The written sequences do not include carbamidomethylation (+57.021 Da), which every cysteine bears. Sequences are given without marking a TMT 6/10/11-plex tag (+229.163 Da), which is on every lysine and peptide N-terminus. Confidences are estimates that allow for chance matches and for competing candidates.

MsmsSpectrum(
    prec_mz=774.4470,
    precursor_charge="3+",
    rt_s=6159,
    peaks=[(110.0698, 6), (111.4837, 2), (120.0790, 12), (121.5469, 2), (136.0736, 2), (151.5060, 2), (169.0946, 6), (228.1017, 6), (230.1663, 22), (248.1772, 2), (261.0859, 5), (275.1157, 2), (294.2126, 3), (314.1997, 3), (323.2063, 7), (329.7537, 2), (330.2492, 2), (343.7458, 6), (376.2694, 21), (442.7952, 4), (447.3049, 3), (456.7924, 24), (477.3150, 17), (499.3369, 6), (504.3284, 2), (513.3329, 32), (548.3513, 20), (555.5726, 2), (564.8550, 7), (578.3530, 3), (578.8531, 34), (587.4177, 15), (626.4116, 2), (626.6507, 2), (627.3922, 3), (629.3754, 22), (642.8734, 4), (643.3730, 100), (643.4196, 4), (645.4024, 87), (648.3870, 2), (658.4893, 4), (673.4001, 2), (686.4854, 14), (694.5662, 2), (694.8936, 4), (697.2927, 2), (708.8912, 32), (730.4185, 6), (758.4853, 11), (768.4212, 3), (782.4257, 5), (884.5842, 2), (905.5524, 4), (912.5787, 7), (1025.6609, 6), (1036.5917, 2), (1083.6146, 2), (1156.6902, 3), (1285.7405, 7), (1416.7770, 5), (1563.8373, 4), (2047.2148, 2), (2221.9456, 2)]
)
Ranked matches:
1. KVPELMEMFLPATK [99%]
Monoisotopic mass: 2320.3507 Da
Explained intensity: 82%
Bonds covered: 12 of 13
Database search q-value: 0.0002
Source protein: AP-1 complex subunit gamma-1 (Ap1g1, P22892)
Species: Mus musculus
Neutral mass: 2320.319 Da
Order not shown by the fragments: P3-E4
Assigned peaks:
* 120.0790 = immonium F
* 169.0946 = int(PA)
* 230.1663 = tag ion
* 261.0859 = int(ME)
* 294.2126 = b1++
* 314.1997 = y4-H2O++
* 323.2063 = y4++
* 343.7458 = b2++
* 376.2694 = y1
* 456.7924 = b4++
* 477.3150 = y2
* 504.3284 = b5-H2O++
* 513.3329 = b5++
* 548.3513 = y3
* 578.8531 = b6++
* 587.4177 = b1
* 627.3922 = y4-H2O
* 643.3730 = b7++
* 645.4024 = y4
* 658.4893 = a2
* 686.4854 = b2
* 708.8912 = b8++
* 758.4853 = y5
* 782.4257 = b9++
* 884.5842 = a4
* 905.5524 = y6
* 912.5787 = b4
* 1025.6609 = b5
* 1036.5917 = y7
* 1156.6902 = b6
* 1285.7405 = b7
* 1416.7770 = b8
* 1563.8373 = b9

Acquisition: The analysed material came from Mus musculus. Sample details: run type: fraction series; material: striatum; mixed conditions: vehicle + L-dopa and sitagliptin + L-dopa; fraction: fraction 07. The protein sample was treated with trypsin for digestion. Mass spectrometer: Orbitrap Exploris 240. Fragmentation method: HCD.